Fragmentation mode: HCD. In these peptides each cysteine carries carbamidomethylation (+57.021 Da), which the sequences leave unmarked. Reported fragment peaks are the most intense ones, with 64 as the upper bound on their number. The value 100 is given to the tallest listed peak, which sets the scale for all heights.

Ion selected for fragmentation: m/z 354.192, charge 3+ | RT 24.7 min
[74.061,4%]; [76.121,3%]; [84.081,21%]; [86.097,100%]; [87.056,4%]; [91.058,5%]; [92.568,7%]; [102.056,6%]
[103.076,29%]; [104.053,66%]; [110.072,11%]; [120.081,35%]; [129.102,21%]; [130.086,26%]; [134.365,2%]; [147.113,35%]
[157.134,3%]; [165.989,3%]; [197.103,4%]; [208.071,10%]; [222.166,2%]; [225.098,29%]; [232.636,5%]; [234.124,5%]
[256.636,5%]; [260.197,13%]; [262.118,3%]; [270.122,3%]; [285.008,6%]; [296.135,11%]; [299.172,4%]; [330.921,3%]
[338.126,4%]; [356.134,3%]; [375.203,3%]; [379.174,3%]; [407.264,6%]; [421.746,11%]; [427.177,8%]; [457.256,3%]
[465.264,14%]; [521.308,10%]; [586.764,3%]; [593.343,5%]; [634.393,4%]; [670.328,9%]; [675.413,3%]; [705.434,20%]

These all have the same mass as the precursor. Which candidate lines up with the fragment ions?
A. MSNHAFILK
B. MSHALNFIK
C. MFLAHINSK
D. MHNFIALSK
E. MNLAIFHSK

Answer: B

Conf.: 0.99
Fragment matches: y1 at 147.11, y1^2+ at 74.06, y2 at 260.20, y3 at 407.26, y4 at 521.31, y5 at 634.39, y6 at 705.43, y7^2+ at 421.75, y8^2+ at 465.26, b3 at 356.13, b4 at 427.18, y1-H2O at 129.10, y1-NH3 at 130.09, b3-H2O at 338.13, internal SH-CO at 197.10, internal SH at 225.10, internal NF-CO at 234.12, internal NF at 262.12, internal SHA at 296.14, internal ALN at 299.17, internal LNF at 375.20, immonium K-NH3 at 84.08, immonium L/I at 86.10, immonium N at 87.06, immonium M at 104.05, immonium H at 110.07, immonium F at 120.08